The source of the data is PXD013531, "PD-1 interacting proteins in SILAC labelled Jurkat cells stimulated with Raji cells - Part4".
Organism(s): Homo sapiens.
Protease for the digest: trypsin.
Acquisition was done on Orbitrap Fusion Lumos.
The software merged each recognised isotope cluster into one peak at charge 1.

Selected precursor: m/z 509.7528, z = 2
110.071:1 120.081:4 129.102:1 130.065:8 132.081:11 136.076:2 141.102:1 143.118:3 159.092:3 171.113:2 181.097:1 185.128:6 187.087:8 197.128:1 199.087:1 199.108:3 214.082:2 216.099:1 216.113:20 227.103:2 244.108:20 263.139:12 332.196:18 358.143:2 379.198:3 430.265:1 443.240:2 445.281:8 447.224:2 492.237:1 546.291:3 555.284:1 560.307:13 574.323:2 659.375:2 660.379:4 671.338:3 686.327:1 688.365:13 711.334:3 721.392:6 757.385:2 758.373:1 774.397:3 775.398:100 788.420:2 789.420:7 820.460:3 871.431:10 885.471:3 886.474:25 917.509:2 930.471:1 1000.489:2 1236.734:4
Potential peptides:
1. GWSQDLFR(+10) [99%]
Molecular formula: C40[13C]6H65N9[15N]4O13; Monoisotopic mass: 1017.4907 Da; Backbone bonds with an ion: 6 of 7; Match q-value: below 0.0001; Source protein: NADH dehydrogenase [ubiquinone] 1 alpha subcomplex assembly factor 2 (NDUFAF2, Q8N183); Species: Homo sapiens; Residues whose order the peaks leave open: G1-W2
Annotated peaks: imm(F) at 120.08; imm(W) at 159.09; y1 at 185.13; internal-SQ at 216.10; a2 at 216.11; b2 at 244.11; y2 at 332.20; y6-H2O++ at 379.20; y3 at 445.28; y4 at 560.31; y5-NH3 at 671.34; y5 at 688.37; y6-H2O at 757.39; y6-NH3 at 758.37; y6 at 775.40